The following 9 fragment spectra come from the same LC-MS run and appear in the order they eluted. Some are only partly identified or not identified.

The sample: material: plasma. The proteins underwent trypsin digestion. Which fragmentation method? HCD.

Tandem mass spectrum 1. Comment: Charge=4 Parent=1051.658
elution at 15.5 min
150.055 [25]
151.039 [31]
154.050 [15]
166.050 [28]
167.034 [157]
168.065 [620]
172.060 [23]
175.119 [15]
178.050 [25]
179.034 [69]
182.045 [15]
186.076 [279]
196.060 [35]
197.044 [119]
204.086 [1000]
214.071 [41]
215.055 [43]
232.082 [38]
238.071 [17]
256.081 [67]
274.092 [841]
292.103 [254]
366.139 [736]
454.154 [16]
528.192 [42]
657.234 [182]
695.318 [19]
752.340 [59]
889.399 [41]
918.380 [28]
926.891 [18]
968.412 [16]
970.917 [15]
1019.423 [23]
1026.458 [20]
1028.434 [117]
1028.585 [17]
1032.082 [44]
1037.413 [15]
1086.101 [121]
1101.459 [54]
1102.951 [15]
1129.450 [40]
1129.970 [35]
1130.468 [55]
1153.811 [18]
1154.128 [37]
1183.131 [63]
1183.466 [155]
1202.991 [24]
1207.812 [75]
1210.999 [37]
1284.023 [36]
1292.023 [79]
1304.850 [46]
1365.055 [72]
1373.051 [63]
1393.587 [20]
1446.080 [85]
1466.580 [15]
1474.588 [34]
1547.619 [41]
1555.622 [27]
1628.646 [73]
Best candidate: not identified

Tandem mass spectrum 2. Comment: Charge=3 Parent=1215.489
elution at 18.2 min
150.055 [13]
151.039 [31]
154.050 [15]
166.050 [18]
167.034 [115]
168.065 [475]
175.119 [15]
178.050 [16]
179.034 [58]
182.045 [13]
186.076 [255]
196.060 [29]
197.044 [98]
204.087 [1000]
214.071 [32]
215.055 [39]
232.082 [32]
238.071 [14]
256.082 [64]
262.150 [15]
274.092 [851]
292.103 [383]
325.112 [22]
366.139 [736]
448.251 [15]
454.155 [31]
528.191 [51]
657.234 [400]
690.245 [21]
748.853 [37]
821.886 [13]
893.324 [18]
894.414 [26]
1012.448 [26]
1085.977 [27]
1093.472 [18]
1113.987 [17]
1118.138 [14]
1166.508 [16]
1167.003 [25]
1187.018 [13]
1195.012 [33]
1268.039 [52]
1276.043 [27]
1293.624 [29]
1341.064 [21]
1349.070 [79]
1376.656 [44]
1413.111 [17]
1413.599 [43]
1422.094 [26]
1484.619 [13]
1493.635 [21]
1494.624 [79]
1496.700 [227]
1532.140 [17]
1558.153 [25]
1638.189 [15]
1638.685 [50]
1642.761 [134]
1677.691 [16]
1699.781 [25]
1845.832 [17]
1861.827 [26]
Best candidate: VSN(HexNAc4Hex5Fuc1NeuAc2)VSC(cam)QASVSR (fairly confident)
Backbone bonds with an ion: 4 of 11 | Order not fixed by the main ion series: V1-V4, S5-A8, S9-V10
Peak identities: 204.087 [HexNAc oxonium] | 274.092 [NeuAc-H2O oxonium] | 366.139 [HexHexNAc oxonium] | 168.065 [HexNAc-2H2O oxonium] | 657.234 [HexHexNAcNeuAc oxonium] | 292.103 [NeuAc oxonium] | 186.076 [HexNAc-H2O oxonium] | 1496.700 [Y1] | 1642.761 [Y1+Fuc] | 528.191 [Hex2HexNAc oxonium] | 748.853 [Y1²⁺] | 1293.624 [Y0] | 1012.448 [Y4²⁺] | 894.414 [y8] | 1861.827 [Y3] | 1699.781 [Y2] | 1093.472 [Y5²⁺] | 1845.832 [Y2+Fuc] | 175.119 [y1] | 262.150 [y2] | 448.251 [y4] | 821.886 [Y1+Fuc²⁺]

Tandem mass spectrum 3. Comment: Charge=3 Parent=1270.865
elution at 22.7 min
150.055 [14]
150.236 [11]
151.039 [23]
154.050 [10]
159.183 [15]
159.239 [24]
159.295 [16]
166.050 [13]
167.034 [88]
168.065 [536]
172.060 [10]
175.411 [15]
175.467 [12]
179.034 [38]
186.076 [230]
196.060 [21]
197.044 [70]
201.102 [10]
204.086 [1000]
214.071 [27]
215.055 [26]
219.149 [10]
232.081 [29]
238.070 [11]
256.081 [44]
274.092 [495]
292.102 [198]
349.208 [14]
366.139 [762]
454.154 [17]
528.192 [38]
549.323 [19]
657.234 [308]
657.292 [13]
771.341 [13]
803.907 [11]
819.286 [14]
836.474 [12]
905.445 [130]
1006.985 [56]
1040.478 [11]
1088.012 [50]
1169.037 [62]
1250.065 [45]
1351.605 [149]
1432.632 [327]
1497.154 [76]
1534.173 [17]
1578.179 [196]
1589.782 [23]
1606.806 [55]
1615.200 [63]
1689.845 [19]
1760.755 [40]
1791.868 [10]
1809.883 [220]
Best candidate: unknown

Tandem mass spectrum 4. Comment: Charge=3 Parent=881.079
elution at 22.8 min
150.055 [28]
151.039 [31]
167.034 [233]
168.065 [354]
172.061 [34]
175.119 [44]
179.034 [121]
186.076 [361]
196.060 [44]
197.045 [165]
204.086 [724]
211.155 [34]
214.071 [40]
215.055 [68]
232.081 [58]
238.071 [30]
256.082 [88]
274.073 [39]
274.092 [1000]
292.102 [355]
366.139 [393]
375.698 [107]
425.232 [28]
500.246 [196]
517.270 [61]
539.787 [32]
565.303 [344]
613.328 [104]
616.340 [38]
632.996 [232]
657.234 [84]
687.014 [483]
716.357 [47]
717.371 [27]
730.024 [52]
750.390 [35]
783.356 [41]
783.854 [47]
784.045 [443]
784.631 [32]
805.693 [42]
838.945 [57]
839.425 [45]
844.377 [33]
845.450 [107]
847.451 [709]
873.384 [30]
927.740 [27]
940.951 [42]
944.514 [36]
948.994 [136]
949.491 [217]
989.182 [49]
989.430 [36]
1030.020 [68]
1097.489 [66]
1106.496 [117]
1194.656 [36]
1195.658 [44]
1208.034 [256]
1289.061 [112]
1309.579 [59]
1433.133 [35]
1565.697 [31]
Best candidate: RVEDLHVGATVAPSSR with O-linked sugar of composition HexNAc1Hex1NeuAc2 (+947.323 Da) (unlocalised) (fairly confident)
Peak identities: 274.092 [NeuAc-H2O oxonium] | 204.086 [HexNAc oxonium] | 847.451 [Y0²⁺] | 366.139 [HexHexNAc oxonium] | 186.076 [HexNAc-H2O oxonium] | 292.102 [NeuAc oxonium] | 168.065 [HexNAc-2H2O oxonium] | 565.303 [Y0³⁺] | 632.996 [Y1³⁺] | 949.491 [Y1²⁺ iso1] | 500.246 [b4] | 948.994 [Y1²⁺] | 845.450 [y9] | 375.698 [b6²⁺] | 613.328 [b5] | 657.234 [HexHexNAcNeuAc oxonium] | 517.270 [y5] | 175.119 [y1] | 1195.658 [y12 iso1] | 616.340 [y6] | 1194.656 [y12] | 944.514 [y10] | 750.390 [b6] | 539.787 [b10²⁺] | 425.232 [b7²⁺]

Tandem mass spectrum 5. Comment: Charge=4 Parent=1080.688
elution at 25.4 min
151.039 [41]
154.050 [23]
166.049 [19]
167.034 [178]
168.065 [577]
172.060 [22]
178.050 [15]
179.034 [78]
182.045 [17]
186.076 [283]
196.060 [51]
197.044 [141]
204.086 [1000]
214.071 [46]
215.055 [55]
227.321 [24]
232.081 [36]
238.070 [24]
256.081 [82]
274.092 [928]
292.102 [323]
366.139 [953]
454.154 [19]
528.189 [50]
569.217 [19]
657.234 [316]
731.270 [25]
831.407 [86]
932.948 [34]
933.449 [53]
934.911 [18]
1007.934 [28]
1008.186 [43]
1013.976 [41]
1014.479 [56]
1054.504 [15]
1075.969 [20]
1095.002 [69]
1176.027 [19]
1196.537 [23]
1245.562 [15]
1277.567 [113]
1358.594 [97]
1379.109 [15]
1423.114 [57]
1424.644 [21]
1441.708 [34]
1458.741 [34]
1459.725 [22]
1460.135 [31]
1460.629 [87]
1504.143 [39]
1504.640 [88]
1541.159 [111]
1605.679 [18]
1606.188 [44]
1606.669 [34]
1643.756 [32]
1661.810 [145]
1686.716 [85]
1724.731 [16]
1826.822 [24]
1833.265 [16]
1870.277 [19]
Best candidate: not identified

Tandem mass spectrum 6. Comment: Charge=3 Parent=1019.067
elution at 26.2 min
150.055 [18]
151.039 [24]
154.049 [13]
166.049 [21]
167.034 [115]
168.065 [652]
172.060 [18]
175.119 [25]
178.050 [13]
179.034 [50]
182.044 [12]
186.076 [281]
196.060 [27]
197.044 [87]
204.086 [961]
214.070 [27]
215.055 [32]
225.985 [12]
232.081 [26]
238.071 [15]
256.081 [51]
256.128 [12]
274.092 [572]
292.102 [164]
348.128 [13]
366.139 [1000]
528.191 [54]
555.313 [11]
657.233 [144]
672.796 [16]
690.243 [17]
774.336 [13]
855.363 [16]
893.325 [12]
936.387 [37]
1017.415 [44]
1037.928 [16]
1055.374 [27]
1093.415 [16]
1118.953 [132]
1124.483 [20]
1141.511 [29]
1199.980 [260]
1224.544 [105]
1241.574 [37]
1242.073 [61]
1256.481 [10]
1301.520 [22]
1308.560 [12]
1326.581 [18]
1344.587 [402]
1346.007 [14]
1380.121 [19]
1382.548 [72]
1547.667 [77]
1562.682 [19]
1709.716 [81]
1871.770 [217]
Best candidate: unknown

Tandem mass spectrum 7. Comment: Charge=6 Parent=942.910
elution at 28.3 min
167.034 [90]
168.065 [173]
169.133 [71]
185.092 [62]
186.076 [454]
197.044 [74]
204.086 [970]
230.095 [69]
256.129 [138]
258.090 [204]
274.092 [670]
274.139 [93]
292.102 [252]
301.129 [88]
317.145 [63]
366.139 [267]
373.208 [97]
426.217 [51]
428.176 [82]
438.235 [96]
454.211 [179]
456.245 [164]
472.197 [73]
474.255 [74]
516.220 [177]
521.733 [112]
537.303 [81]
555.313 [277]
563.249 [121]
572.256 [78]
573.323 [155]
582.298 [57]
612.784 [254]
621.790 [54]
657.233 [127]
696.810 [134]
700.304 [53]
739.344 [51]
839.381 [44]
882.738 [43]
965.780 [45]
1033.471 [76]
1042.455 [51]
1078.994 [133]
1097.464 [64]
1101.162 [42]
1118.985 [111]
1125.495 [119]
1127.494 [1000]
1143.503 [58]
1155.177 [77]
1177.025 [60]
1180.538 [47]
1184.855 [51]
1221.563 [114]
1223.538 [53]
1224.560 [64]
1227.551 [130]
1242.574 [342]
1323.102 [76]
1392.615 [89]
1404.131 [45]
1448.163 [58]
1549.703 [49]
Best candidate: not identified

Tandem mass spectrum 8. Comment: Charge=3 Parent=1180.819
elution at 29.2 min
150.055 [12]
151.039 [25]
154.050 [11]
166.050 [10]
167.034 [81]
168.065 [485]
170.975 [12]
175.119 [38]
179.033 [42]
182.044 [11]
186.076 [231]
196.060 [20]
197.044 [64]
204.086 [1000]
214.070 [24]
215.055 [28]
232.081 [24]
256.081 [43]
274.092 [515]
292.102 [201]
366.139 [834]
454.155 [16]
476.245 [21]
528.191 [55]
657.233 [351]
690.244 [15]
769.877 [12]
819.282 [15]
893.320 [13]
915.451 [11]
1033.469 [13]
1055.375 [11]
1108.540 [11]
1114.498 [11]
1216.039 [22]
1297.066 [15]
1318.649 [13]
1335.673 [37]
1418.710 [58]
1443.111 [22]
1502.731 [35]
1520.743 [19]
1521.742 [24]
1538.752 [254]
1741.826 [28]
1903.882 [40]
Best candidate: N(HexNAc4Hex5NeuAc2)LTTSLTESVDR (fairly confident)
Backbone bonds with an ion: 3 of 11 | Order not fixed by the main ion series: N1-L2, T3-E8, S9-D11
Peak identities: 204.086 [HexNAc oxonium] | 366.139 [HexHexNAc oxonium] | 274.092 [NeuAc-H2O oxonium] | 168.065 [HexNAc-2H2O oxonium] | 657.233 [HexHexNAcNeuAc oxonium] | 1538.752 [Y1] | 186.076 [HexNAc-H2O oxonium] | 292.102 [NeuAc oxonium] | 528.191 [Hex2HexNAc oxonium] | 1903.882 [Y3] | 175.119 [y1] | 1335.673 [Y0] | 1741.826 [Y2] | 476.245 [y4] | 1033.469 [Y4²⁺] | 769.877 [Y1²⁺] | 1114.498 [Y5²⁺] | 1108.540 [y10]

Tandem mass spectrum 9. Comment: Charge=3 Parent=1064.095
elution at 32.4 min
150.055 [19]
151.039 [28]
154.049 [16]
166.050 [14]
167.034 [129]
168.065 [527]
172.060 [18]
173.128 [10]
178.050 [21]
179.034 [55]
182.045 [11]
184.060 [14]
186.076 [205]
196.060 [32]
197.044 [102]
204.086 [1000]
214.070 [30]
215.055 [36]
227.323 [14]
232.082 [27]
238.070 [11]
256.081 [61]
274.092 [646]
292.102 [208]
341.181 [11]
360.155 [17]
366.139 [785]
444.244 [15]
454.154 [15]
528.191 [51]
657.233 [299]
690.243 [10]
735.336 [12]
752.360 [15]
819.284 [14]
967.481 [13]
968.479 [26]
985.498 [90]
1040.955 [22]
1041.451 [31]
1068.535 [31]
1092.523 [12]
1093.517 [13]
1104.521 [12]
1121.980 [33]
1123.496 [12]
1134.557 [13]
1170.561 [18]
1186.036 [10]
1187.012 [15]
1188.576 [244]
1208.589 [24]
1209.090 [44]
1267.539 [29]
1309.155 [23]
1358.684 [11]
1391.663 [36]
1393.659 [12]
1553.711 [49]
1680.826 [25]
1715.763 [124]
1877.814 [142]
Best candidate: unassigned